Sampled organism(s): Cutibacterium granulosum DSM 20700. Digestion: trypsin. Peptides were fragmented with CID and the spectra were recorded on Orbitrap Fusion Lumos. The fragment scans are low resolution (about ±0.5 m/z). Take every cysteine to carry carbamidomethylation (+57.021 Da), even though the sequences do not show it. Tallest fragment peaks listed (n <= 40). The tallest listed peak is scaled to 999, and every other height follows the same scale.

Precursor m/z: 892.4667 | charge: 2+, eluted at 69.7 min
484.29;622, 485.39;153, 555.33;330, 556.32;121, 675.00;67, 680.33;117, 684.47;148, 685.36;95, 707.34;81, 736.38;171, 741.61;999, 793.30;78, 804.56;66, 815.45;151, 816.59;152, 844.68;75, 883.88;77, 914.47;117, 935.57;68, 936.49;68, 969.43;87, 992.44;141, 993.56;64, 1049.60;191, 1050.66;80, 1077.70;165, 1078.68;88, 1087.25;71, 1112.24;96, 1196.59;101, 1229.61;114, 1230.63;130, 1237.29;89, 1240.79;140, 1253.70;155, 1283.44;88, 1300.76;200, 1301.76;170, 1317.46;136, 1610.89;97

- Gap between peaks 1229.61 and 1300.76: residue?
  The observed gap, 71.15, agrees with the residue mass of alanine (A), 71.04.

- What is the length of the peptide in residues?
  The peptide is 15 residues long.

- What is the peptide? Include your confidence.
  LTESLYYVMEAPVLR - firm, 99%

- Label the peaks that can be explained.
  - y4+, 484.29
- y5+, 555.33
- y6+, 684.47
- y7+, 815.45
- y8+, 914.47
- y9+, 1077.70
- y10+, 1240.79
- b6+, 707.34
- b8+, 969.43
- b10+, 1229.61
- b11+, 1300.76
- y4+ isotope, 485.39
- y5+ isotope, 556.32
- y9+ isotope, 1078.68
- b11+ isotope, 1301.76

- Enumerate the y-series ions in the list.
  y4, y5, y6, y7, y8, y9 and y10.

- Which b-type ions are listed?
  b6, b8, b10 and b11.

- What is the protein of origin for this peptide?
  2-oxoisovalerate dehydrogenase (L860_12795, A0A9X5LRG9), residues 280 to 294; it is shared, with other genes numbering 2.